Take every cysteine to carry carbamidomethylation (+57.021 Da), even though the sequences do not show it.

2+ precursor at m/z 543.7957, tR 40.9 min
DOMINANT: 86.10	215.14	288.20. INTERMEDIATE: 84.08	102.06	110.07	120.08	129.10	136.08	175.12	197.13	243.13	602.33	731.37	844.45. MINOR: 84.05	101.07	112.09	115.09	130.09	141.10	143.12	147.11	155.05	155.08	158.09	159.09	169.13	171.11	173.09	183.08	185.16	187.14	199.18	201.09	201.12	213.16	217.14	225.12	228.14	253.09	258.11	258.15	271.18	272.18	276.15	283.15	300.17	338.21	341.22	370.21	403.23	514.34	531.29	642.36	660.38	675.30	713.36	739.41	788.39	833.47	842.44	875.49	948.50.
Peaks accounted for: imm E-H2O at 84.05, imm L/I at 86.10, imm Q at 101.07, a1 at 102.06, imm R-NH3 at 112.09, y1-NH3 at 158.09, internal EA-CO at 173.09, y1 at 175.12, internal EA-H2O at 183.08, internal EA at 201.09, a2 at 215.14, b2-H2O at 225.12, b2 at 243.13, y2-NH3 at 271.18, y2 at 288.20, b3-H2O at 338.21, y3 at 403.23, y4 at 531.29, y5 at 602.33, y6-H2O at 713.36, y6 at 731.37, y7 at 844.45
Peptide call: ELLEAQDIR (0.99)
Mods: none; Chemical formula: C46H79N13O17; Monoisotopic mass: 1085.5717 Da; Neutral mass: 1085.577 Da; Residues the ladder does not order: E1-L2

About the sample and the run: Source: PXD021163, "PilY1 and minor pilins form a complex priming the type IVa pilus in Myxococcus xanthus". The specimen is from Myxococcus xanthus DK 1622. Sample conditions: strain: DK1622 derivative. Digestion protease: trypsin. Recorded on Q Exactive.